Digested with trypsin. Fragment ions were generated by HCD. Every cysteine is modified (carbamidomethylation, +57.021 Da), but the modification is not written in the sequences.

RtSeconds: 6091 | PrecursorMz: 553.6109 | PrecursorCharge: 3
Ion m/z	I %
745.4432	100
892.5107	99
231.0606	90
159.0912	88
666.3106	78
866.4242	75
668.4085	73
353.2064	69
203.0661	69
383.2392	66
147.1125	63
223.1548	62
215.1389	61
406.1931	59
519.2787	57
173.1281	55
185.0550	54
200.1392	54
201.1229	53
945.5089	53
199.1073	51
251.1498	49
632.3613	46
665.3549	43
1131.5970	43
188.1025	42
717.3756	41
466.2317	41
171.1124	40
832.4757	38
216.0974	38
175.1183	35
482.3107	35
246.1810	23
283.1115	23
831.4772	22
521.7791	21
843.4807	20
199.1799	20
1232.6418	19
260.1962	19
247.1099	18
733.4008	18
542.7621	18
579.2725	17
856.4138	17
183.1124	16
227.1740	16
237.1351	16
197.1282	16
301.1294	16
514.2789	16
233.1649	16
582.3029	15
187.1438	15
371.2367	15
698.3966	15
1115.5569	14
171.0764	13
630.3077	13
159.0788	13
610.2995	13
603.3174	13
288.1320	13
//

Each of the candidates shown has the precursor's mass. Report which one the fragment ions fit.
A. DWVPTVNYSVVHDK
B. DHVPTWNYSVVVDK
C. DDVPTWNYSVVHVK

Option C. Totals of matched b and y ions: 1 for A, 1 for B and 11 for C.

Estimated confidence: very high
Identified fragments: 147.1125 y1, 159.0912 imm W, 203.0661 a2, 231.0606 b2, 246.1810 y2, 383.2392 y3, 482.3107 y4, 665.3549 y11^2+, 668.4085 y6, 831.4772 y7, 945.5089 y8, 1131.5970 y9, 1232.6418 y10